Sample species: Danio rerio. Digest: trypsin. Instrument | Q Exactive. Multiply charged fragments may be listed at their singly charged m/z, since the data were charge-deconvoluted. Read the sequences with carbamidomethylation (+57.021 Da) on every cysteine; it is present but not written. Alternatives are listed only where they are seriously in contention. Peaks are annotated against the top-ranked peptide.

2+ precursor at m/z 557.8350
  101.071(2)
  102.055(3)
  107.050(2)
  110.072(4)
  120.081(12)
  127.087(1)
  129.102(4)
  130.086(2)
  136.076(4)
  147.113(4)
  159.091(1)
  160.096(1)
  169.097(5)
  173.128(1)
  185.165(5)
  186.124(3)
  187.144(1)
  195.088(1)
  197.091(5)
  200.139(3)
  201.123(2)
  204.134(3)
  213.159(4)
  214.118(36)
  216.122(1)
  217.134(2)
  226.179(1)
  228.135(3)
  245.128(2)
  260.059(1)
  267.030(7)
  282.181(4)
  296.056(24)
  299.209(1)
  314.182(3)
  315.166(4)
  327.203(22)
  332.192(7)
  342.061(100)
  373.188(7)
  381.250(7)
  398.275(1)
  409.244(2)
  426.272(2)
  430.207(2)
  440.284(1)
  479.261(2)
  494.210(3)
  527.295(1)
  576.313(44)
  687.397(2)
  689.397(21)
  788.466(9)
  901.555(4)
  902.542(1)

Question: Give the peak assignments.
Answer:
| m/z | ion |
|---|---|
| 147.113 | y(1)+ +K |
| 204.134 | y(2)+ +G |
| 332.192 | y(3)+ +Q |
| 479.261 | y(4)+ +F |
| 576.313 | y(5)+ +P |
| 689.397 | y(6)+ +I |
| 788.466 | y(7)+ +V |
| 901.555 | y(8)+ +L |
| 214.118 | b(2)+ +VN |
| 327.203 | b(3)+ +L |
| 426.272 | b(4)+ +V |
| 129.102 | y(1)-H2O+ |
| 130.086 | y(1)-NH3+ |
| 314.182 | y(3)-H2O+ |
| 315.166 | y(3)-NH3+ |
| 197.091 | b(2)-NH3+ |
| 409.244 | b(4)-NH3+ |
| 186.124 | a(2)+ |
| 299.209 | a(3)+ |
| 398.275 | a(4)+ |
| 185.165 | internal LV-CO |
| 200.139 | internal NL-CO |
| 213.159 | internal LV |
| 217.134 | internal PF-CO |
| 228.135 | internal NL |
| 245.128 | internal PF |
| 373.188 | internal PFQ |
| 430.207 | internal PFQG |
| 440.284 | internal NLVI |
| 101.071 | imm(Q) |
| 120.081 | imm(F) |

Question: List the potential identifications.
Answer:
1. VNLVIPFQGK	confident, 99%